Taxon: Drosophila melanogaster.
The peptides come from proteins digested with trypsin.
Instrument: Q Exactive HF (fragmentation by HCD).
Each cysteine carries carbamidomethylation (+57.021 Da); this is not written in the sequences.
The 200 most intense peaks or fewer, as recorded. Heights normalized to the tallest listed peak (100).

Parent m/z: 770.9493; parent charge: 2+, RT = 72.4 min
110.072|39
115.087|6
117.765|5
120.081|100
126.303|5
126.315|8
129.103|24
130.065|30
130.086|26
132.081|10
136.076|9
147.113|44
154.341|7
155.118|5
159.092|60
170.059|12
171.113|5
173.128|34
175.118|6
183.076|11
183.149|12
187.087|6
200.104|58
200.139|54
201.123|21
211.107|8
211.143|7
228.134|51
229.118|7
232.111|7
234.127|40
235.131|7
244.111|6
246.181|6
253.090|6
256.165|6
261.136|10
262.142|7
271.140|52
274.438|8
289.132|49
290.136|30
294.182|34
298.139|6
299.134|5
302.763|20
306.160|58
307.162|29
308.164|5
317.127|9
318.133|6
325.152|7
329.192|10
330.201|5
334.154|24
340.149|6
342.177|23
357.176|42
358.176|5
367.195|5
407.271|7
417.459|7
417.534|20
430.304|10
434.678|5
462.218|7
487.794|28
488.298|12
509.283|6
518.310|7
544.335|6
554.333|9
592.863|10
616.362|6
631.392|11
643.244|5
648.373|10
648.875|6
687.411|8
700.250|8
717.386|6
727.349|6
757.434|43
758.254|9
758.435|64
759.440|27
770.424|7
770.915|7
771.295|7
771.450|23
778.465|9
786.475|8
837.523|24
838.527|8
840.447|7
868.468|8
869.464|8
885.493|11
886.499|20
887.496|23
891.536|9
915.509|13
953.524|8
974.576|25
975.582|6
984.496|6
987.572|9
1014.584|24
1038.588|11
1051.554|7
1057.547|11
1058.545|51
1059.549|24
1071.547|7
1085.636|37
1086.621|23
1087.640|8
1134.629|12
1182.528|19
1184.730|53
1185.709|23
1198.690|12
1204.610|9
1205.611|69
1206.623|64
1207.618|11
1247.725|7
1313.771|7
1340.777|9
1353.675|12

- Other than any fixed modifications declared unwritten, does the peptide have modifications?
  Nope.

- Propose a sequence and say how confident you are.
  NLEPIHGLIFLFK
Confidence in the match: confident

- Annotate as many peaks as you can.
  imm. F = 120.081, a(2) = 200.139, y(10) = 1184.730, b(2) = 228.134, y(1) = 147.113, b(3) = 357.176, imm. H = 110.072, y(2) = 294.182, y(8)++ = 487.794, y(1)-NH3 = 130.086, y(8) = 974.576, y(7) = 837.523, y(1)-H2O = 129.103, y(8)++ isotope = 488.298, b(10) = 1134.629, int. PIHGLI = 631.392, y(10)++ = 592.863, y(11)-H2O++ = 648.373, y(4) = 554.333, b(9) = 987.572, b(2)-NH3 = 211.107, y(7) isotope = 838.527, b(11) = 1247.725, y(11) = 1313.771, int. PIHGL = 518.310, y(8) isotope = 975.582, y(11)-H2O++ isotope = 648.875, b(3)-NH3 = 340.149, y(9)++ = 544.335, b(3) isotope = 358.176
Likely co-fragmented peptide: WFFGDQPIAFGPR (2+, m/z 769.38): y(1) = 175.118, y(3) = 329.192, b(2) = 334.154, y(7) = 757.434, y(8) = 885.493, y(10) = 1057.547, y(11) = 1204.610